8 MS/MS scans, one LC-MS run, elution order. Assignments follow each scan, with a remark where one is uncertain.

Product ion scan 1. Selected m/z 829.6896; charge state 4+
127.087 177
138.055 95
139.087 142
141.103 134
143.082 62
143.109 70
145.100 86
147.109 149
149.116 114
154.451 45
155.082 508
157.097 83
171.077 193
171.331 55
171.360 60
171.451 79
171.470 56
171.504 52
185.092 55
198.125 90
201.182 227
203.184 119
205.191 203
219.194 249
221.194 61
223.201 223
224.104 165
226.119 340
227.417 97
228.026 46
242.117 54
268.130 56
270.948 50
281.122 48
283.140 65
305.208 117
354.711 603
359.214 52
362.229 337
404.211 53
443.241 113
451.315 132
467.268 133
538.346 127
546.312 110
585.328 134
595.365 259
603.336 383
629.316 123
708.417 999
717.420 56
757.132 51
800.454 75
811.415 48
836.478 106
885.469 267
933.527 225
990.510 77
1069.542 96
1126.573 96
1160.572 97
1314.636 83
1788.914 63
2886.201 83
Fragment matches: 127.087 internal-GP-CO; 143.082 internal-P[Oxidation]G-CO; 155.082 internal-GP; 157.097 internal-PS-CO; 171.077 internal-P[Oxidation]G; 185.092 internal-PS; 283.140 internal-GPQ; 305.208 whole tag; 354.711 y4++; 362.229 b1; 451.315 y1; 467.268 y7++; 538.346 y2; 546.312 b3; 585.328 b4-H2O; 595.365 y3; 603.336 b4; 708.417 y4; 717.420 internal-P[Oxidation]K[iTRAQ8plex]GN; 811.415 b6-NH3; 836.478 y6; 885.469 b7; 933.527 y7; 990.510 y15++; 1069.542 b9; 1126.573 b10
Assignment: [iTRAQ8plex]-GPSGPQGPSGPP[Oxidation]GP[Oxidation]K[iTRAQ8plex]GNSGEPGAP[Oxidation]GSK[iTRAQ8plex] - less likely; else [iTRAQ8plex]-GPSGPQGPSGP[Oxidation]P[Oxidation]GPK[iTRAQ8plex]GNSGEPGAP[Oxidation]GSK[iTRAQ8plex] - less likely
The doubt is over which residue is modified.

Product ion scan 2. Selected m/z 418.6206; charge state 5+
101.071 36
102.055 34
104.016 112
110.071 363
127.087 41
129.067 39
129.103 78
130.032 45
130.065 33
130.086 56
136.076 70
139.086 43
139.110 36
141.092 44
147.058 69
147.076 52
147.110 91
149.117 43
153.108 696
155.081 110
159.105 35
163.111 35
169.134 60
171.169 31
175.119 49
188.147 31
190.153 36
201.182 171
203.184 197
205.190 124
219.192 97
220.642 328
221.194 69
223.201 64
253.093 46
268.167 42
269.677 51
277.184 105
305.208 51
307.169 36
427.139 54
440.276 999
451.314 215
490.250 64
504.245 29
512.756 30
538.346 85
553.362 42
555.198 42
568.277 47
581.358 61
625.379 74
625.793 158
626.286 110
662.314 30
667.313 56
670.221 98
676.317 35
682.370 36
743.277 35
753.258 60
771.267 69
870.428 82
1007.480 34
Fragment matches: 101.071 immonium Q; 110.071 immonium H; 136.076 immonium Y; 269.677 y2++; 305.208 whole tag; 427.139 internal-C[Propionamide]DH; 440.276 a1; 451.314 y1; 504.245 b5++; 538.346 y2; 553.362 a2; 555.198 internal-C[Propionamide]DHQ; 568.277 b6++; 581.358 b2; 625.379 y3; 625.793 b7++; 667.313 b8-H2O++; 676.317 b8++; 870.428 b4; 1007.480 b5
Assignment: [iTRAQ8plex]-YIC[Propionamide]DHQDTLSSK[iTRAQ8plex] - more likely than not

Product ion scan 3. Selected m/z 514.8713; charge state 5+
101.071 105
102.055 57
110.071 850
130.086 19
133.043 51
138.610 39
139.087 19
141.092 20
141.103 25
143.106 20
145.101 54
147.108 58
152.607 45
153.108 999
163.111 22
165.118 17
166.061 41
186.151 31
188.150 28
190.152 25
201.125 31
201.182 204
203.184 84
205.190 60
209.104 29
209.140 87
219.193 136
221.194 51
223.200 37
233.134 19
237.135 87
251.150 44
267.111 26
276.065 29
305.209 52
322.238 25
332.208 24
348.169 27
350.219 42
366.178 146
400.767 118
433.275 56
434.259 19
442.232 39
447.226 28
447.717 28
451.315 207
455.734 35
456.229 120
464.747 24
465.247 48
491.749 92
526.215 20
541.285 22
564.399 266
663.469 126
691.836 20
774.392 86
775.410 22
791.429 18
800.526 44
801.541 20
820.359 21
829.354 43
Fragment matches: -
Assignment: unknown

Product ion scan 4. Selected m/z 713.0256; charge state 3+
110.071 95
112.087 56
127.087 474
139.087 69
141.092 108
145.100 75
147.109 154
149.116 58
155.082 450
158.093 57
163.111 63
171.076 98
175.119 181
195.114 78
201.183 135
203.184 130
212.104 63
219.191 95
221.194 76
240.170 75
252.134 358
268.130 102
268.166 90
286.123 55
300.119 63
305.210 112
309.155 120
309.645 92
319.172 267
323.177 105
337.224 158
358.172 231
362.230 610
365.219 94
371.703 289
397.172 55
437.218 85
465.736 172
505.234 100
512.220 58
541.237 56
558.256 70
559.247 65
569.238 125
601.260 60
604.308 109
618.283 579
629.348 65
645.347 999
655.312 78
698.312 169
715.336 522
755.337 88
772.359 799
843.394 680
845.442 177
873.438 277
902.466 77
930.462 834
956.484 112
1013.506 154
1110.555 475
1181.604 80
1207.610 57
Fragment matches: 112.087 immonium R-NH3; 127.087 internal-GP-CO; 155.082 internal-GP; 158.093 y1-NH3; 171.076 internal-P[Oxidation]G; 175.119 y1; 195.114 internal-PP; 252.134 internal-GPP; 268.130 internal-P[Oxidation]GP; 268.166 internal-PGL; 286.123 internal-GPM; 300.119 internal-P[Oxidation]GE; 309.155 internal-GPPG; 309.645 y6++; 319.172 y3; 358.172 y7++; 362.230 b1; 365.219 internal-PPGL; 397.172 internal-PP[Oxidation]GE; 505.234 y5; 512.220 internal-P[Oxidation]P[Oxidation]GPM; 569.238 internal-P[Oxidation]P[Oxidation]GPMG; 601.260 y6-NH3; 604.308 y13++; 618.283 y6; 645.347 b4; 698.312 y7-NH3; 715.336 y7; 755.337 y8-NH3; 772.359 y8; 843.394 y9; 873.438 b6; 902.466 a7; 930.462 b7; 956.484 y10; 1013.506 y11; 1110.555 y12; 1181.604 b10; 1207.610 y13
Assignment: [iTRAQ8plex]-GP[Oxidation]P[Oxidation]GPMGPPGLAGPP[Oxidation]GESGR - more likely than not

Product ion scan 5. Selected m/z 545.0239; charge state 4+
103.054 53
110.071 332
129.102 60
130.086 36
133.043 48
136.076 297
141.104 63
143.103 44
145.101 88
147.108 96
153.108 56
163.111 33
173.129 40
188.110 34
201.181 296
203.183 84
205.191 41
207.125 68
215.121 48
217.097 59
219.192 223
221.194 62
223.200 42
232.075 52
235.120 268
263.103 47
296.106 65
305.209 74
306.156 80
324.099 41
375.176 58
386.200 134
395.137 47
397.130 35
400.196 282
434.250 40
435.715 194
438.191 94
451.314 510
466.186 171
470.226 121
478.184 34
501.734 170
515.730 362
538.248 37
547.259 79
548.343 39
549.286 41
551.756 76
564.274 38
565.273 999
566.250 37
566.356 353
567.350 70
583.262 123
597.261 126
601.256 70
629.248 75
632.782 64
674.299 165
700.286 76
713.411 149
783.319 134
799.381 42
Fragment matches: 110.071 immonium H; 133.043 immonium C(cam); 136.076 immonium Y; 305.209 whole tag; 395.137 internal-AC[Carbamidomethyl]Y; 400.196 b4++; 434.250 b1; 435.715 b5++; 451.314 y1; 515.730 b6++; 548.343 y2-H2O; 549.286 b2; 566.356 y2; 597.261 b7++; 632.782 b8++; 674.299 b9-H2O++; 713.411 y3; 799.381 b4
Assignment: [iTRAQ8plex]-EDP[Oxidation]HAC[Carbamidomethyl]YATVFDK[iTRAQ8plex] - about even

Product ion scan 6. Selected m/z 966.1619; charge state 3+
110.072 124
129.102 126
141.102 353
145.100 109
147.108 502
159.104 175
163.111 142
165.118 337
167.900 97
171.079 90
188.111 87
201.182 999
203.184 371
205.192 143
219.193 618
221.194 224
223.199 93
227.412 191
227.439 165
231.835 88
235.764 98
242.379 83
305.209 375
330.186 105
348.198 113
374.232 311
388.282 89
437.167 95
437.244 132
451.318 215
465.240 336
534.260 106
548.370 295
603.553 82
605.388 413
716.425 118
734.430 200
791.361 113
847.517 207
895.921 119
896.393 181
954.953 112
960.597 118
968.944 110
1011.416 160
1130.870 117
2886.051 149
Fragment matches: -
Assignment: unassigned

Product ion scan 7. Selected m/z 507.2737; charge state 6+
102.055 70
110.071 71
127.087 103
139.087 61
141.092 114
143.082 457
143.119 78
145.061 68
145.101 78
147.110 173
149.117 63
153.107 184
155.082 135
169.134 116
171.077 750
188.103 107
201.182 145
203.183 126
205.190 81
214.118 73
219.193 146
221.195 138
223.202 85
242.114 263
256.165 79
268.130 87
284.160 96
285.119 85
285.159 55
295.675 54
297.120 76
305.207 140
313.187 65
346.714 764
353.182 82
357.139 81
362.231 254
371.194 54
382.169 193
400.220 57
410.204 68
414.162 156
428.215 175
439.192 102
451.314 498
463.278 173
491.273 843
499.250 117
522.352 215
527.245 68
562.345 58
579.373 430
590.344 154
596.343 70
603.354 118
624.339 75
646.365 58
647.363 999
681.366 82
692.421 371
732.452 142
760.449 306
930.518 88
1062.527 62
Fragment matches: 102.055 immonium E; 127.087 internal-GP-CO; 143.082 internal-P[Oxidation]G-CO; 145.061 internal-SG; 155.082 internal-GP; 171.077 internal-P[Oxidation]G; 242.114 internal-SGP; 284.160 internal-GLP[Oxidation]; 285.119 internal-P[Oxidation]GN; 346.714 y4++; 362.231 b1; 382.169 internal-PP[Oxidation]GN; 428.215 internal-P[Oxidation]GLSG; 451.314 y1; 463.278 a2; 491.273 b2; 522.352 y2; 562.345 a3; 579.373 y3; 590.344 b3; 647.363 b4; 692.421 y4; 732.452 a5; 760.449 b5; 930.518 b7
Assignment: [iTRAQ8plex]-GEVGLP[Oxidation]GLSGPVGPP[Oxidation]GNP[Oxidation]GANGLP[Oxidation]GAK[iTRAQ8plex] - less likely

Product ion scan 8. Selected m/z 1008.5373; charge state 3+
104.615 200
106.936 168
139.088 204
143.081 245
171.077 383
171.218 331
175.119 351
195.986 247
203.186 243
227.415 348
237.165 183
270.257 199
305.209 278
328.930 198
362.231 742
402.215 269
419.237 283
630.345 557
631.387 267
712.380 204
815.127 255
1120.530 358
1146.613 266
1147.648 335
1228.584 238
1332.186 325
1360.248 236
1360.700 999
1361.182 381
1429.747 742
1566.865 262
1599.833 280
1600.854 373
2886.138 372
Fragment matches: 175.119 y1; 305.209 whole tag; 362.231 b1; 402.215 y3-NH3; 419.237 y3; 630.345 y11++; 631.387 y5; 1146.613 y10; 1429.747 y13; 1599.833 y15
Assignment: [iTRAQ8plex]-GPP[Oxidation]GRP[Oxidation]GLP[Oxidation]GADGLP[Oxidation]GP[Oxidation]P[Oxidation]GTMLVLPFR - less likely; else [iTRAQ8plex]-GPP[Oxidation]GRP[Oxidation]GLP[Oxidation]GADGLP[Oxidation]GPP[Oxidation]GTM[Oxidation]LVLPFR - less likely
The doubt is over which residue is modified.

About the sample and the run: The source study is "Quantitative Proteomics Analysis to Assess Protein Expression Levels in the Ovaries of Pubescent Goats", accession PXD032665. Species of origin: Capra hircus. Experimental condition: strain: Anhui white goat; material: ovary; itraq mix: prepubertal and pubertal ovaries. Digestion was done with trypsin. The spectra were recorded on Q Exactive HF.